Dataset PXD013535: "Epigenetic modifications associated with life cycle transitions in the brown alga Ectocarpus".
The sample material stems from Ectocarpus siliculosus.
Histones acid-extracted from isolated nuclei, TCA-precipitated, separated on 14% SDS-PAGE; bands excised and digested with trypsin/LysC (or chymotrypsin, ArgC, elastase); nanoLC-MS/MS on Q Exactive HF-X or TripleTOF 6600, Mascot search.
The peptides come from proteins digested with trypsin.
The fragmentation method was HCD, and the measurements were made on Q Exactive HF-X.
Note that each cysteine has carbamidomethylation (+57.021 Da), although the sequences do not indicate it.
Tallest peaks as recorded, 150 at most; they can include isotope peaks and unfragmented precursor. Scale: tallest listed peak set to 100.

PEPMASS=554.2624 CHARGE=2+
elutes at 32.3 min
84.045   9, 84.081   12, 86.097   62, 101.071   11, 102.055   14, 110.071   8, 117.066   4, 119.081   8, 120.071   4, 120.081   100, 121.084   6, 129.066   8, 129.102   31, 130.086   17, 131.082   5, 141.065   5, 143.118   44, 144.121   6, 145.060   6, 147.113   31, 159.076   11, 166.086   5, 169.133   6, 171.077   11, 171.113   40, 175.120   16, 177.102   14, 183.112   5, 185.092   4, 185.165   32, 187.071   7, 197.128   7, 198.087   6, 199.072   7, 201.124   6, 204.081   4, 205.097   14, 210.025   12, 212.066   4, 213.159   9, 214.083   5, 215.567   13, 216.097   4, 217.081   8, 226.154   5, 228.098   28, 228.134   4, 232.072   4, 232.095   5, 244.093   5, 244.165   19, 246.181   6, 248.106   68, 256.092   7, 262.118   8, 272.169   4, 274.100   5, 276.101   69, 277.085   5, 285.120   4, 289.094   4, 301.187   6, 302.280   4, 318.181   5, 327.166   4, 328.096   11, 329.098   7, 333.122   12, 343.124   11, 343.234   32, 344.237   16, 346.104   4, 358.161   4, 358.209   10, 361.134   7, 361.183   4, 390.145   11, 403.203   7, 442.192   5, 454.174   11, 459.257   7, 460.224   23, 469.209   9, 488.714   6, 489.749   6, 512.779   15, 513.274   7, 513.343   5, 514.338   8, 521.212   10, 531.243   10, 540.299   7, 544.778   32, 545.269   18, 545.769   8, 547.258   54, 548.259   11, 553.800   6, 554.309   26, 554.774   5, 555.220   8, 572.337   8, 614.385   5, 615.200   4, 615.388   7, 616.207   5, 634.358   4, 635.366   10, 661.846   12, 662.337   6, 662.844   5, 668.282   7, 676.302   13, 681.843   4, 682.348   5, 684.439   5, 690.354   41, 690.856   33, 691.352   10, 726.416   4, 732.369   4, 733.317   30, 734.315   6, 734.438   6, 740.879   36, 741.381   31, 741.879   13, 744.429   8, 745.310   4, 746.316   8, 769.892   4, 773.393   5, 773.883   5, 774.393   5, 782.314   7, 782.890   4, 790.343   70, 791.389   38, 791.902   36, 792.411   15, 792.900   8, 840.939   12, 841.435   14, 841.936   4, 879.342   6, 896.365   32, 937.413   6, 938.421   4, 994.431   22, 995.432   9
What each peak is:
m/z 84.045: imm E-H2O
m/z 86.097: imm L/I
m/z 102.055: imm E
m/z 120.081: imm F
m/z 121.084: imm F 13C
m/z 143.118: a2
m/z 144.121: a2 13C
m/z 171.113: b2
m/z 175.120: y1
m/z 244.093: internal GGE
m/z 262.118: internal GFG
m/z 318.181: b3
m/z 358.161: y9-H2O²⁺
m/z 403.203: y5
m/z 460.224: y6
m/z 469.209: y11²⁺
m/z 488.714: y12-H2O²⁺
m/z 547.258: y7
m/z 548.259: y7 13C
m/z 676.302: y8
m/z 733.317: y9
m/z 734.315: y9 13C
m/z 790.343: y10
m/z 937.413: y11
m/z 938.421: y11 13C
m/z 994.431: y12
m/z 995.432: y12 13C
Likeliest peptide: LGFGGESGGGGGR
Match probability: 99%
Close rivals: nothing close
Monoisotopic mass: 1106.5105 Da
Matched intensity: 30%
Bond coverage: 9 of 12
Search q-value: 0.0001
Organism: Ectocarpus siliculosus
Precursor neutral mass: 1106.510 Da
Residues the ladder does not order: none